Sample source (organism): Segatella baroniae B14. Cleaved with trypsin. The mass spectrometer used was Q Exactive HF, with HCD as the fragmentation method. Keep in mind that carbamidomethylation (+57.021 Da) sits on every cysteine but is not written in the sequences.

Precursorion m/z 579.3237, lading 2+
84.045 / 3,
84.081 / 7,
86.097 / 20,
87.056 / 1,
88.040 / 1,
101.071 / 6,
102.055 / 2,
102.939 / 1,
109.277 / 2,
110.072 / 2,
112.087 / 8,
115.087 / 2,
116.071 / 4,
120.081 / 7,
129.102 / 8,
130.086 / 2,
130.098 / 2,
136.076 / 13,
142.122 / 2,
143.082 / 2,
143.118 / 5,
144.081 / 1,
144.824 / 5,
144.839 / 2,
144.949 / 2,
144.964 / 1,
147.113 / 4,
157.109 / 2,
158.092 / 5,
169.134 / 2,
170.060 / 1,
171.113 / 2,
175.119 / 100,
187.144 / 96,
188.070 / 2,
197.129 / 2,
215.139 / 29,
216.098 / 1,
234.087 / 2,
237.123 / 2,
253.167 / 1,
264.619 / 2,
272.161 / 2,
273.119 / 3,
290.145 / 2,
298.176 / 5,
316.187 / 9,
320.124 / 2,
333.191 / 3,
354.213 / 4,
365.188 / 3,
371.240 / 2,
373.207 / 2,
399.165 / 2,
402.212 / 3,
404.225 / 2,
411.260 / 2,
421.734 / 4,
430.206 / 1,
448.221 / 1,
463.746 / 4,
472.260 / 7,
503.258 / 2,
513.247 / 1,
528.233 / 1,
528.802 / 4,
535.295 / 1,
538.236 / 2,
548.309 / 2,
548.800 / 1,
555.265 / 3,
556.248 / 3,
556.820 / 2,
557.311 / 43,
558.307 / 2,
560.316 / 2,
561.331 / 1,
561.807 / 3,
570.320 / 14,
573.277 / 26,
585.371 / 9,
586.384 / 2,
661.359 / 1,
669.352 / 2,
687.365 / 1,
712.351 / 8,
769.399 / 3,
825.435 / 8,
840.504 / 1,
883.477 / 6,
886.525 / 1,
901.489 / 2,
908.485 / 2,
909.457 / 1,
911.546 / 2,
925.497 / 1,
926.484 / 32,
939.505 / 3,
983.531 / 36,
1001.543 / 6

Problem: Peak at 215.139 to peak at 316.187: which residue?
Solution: The spacing of 101.048 matches threonine (T), whose residue mass is 101.048.

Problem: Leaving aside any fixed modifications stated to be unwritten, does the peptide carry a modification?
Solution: No modifications to list.

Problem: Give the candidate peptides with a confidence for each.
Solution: TITIRPWDR (prob. 99%)

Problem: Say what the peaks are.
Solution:
86.097 immonium L/I
88.040 immonium D
112.087 immonium R-NH3
157.109 y1-H2O
158.092 y1-NH3
175.119 y1
187.144 a2
197.129 b2-H2O
215.139 b2
273.119 y2-NH3
290.145 y2
298.176 b3-H2O
316.187 b3
371.240 internal TIR
399.165 internal PWD
411.260 b4-H2O
421.734 y6 2+
463.746 y7-NH3 2+
472.260 y7 2+
528.802 y8 2+
555.265 y4-H2O
556.248 y4-NH3
570.320 precursor-H2O 2+
573.277 y4
585.371 b5
712.351 y5-NH3
825.435 y6-NH3
925.497 y7-H2O
926.484 y7-NH3
983.531 b8

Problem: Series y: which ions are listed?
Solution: y1, y2, y4, y6, y7 and y8.

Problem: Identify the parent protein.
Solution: Ribosome-recycling factor (frr, D8DZX2), residues 66 to 74.